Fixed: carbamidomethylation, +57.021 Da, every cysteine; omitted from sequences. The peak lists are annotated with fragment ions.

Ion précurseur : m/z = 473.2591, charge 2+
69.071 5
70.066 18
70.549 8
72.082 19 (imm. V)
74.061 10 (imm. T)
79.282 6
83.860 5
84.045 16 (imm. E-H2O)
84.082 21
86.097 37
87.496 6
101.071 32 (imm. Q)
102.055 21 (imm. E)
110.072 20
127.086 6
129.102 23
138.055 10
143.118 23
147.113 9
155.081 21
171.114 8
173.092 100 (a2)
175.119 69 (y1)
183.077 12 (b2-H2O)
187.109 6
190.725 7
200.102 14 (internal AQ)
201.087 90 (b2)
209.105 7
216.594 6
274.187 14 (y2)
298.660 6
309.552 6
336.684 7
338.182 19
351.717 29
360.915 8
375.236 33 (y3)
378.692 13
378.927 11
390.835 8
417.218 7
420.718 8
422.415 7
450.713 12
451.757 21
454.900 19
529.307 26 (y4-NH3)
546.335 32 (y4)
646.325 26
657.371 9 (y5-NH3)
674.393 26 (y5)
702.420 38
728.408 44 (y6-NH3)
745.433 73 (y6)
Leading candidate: AEAQK[Carbamyl]TVR
Conf.: 0.90
Formula: C38H68N14O14 | Theoretical neutral mass: 944.5039 Da | Share of listed intensity explained: 56% | Bonds covered: 6 of 7 | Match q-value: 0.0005 | From protein: Small ribosomal subunit protein uS17 (rpsQ, Q9HWE4) | Position in protein: 2-9 | Stretches of unproven order: A1-E2

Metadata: This sample is of Pseudomonas aeruginosa BWHPSA046 origin. Conditions of this sample: strain: PAO1; material: total cell lysate; extract: streptavidin enrichment of desthiobiotin-clicked proteins. The proteins had been digested by trypsin. MS instrument: Q Exactive Plus. Note that fragments of known charge are reported as if singly charged.